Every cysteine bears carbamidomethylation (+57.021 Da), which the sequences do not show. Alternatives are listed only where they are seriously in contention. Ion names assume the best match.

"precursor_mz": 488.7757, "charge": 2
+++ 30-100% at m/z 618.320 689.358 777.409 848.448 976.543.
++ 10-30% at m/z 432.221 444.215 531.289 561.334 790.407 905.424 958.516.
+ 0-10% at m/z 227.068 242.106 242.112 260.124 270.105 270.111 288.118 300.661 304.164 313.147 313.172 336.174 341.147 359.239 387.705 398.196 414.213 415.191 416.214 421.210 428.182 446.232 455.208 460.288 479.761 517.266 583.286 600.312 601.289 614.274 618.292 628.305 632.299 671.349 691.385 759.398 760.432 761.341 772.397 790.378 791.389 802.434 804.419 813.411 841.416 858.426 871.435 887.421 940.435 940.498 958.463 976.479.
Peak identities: 359.239 = y3 +LAR, 460.288 = y4 +T, 561.334 = y5 +T, 777.409 = y7 +SE, 848.448 = y8 +A, 416.214 = b4, 517.266 = b5 +T, 618.320 = b6 +T, 802.434 = b8 +LA, 759.398 = y7-H2O, 398.196 = b4-H2O, 601.289 = b6-NH3, 479.761 = p-H2O++, 976.543 = p
Candidate sequences:
1. KASETTLAR (confidence 0.99)
Mods: none
Molecular formula: C40H73N13O15
Monoisotopic mass: 975.5349 Da
Precursor error: +2.0 ppm
Bond coverage: 6 of 8
Organism: Caulobacter vibrioides
Precursor neutral mass: 975.537 Da
Further peaks fit a co-eluting peptide: ADTASVQER, charge 2, m/z 488.74; its peaks: 288.118 = b3, 304.164 = y2, 432.221 = y3, 531.289 = y4, 689.358 = y6, 790.407 = y7

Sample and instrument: Derived from Caulobacter vibrioides NA1000. Conditions of this sample: strain: NA1000; medium: PYE. The protease here was trypsin. Spectra were acquired on timsTOF Pro.